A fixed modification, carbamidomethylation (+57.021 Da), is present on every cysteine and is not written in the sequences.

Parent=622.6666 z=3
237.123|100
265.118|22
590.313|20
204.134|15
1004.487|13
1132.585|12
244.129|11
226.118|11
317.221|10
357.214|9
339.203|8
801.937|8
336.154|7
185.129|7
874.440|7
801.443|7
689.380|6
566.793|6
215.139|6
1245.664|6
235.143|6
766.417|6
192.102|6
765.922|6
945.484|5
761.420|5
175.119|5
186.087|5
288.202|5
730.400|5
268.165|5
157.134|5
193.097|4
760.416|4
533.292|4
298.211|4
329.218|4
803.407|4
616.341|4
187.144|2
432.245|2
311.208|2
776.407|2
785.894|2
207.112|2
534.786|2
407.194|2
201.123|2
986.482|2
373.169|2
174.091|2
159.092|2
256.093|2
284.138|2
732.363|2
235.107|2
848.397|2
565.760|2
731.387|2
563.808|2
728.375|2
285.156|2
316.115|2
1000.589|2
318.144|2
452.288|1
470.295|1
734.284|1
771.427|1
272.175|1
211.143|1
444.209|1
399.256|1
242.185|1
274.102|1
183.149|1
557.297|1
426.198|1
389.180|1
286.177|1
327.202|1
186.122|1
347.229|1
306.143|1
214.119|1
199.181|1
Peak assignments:
204.13 → y2 +GK
317.22 → y3 +L
432.25 → y4 +D
533.29 → y5 +T
590.31 → y6 +G
689.38 → y7 +V
760.42 → y8 +A
1004.49 → y10 +DE
1132.59 → y11 +K
566.79 → y11^2
1245.66 → y12 +I
730.40 → y14^2 +TL
765.92 → y15^2 +A
801.44 → y16^2 +A
265.12 → b2 +TY
336.15 → b3 +A
407.19 → b4 +A
186.12 → y2-H2O
986.48 → y10-H2O
318.14 → b3-H2O
389.18 → b4-H2O
237.12 → a2
187.14 → int TL-CO
207.11 → int YA-CO
215.14 → int TL
235.11 → int YA
242.19 → int IK
244.13 → int KD
256.09 → int GTD-H2O
268.17 → int ATL-H2O
274.10 → int GTD
286.18 → int ATL
306.14 → int YAA
316.12 → int DEA
357.21 → int IKD
373.17 → int KDE
444.21 → int KDEA
470.30 → int LIKD
766.42 → y15^2+i
801.94 → y16^2+i
Best match: TYAATLIKDEAVGTDLGK
Match probability: 0.99
PTMs: none; Molecular formula: C82H136N20O29; Error: -0.1 ppm; Explained intensity: 69%; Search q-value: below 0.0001; Species: Pseudomonas aeruginosa; Observed mass: 1864.978 Da; Order not shown by the fragments: T1-Y2, T5-L6, D9-E10, G17-K18

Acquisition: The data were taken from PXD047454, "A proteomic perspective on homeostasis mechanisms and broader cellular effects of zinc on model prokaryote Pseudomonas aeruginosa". The specimen is from Pseudomonas aeruginosa PAO1. Conditions of this sample: material: cells; medium: M9 minimal medium; time: 16 h (mid-log phase). Cleaved with trypsin. Data acquired on Q Exactive.